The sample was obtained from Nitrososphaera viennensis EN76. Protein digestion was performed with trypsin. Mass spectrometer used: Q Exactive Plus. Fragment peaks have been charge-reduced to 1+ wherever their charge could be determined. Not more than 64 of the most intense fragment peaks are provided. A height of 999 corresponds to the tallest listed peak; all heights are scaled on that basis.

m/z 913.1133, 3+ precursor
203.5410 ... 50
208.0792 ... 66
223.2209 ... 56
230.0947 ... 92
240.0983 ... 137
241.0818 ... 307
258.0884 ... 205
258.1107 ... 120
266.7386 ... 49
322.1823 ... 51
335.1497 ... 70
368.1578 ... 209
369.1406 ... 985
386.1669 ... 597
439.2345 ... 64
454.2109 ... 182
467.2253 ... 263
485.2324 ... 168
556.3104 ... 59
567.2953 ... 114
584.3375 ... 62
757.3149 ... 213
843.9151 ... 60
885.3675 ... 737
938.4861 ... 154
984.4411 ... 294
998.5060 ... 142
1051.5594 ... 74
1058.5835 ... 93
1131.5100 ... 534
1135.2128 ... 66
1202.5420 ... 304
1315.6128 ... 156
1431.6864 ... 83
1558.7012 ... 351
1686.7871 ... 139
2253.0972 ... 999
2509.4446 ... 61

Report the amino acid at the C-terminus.
Arginine, written R.

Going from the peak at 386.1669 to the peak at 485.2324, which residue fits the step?
The difference is 99.0655, which corresponds to valine (V), residue mass 99.0684.

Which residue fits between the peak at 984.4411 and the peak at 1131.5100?
Observed difference: 147.0689. Matching residue: phenylalanine (F). Residue mass: 147.0684.

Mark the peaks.
2253.0972  y(18)
369.1406  b(3)-17
885.3675  y(6)
386.1669  b(3)
1131.5100  y(8)
1558.7012  y(12)
241.0818  b(2)-17
1202.5420  y(9)
984.4411  y(7)
467.2253  b(4)-18
757.3149  y(5)
368.1578  b(3)-18
258.0884  internal PC(+57.02)
454.2109  internal VPC(+57.02)P
485.2324  b(4)
1315.6128  y(10)
998.5060  y(16)^2
1686.7871  y(13)
240.0983  b(2)-18
258.1107  b(2)
567.2953  internal PC(+57.02)PVL
230.0947  internal PC(+57.02)-28
335.1497  y(2)
843.9151  y(13)^2

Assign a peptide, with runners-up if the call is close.
QEQVPC(+57.02)PVLKQDIAFVQC(+57.02)YVC(+57.02)R
Confidence: near certain, 99%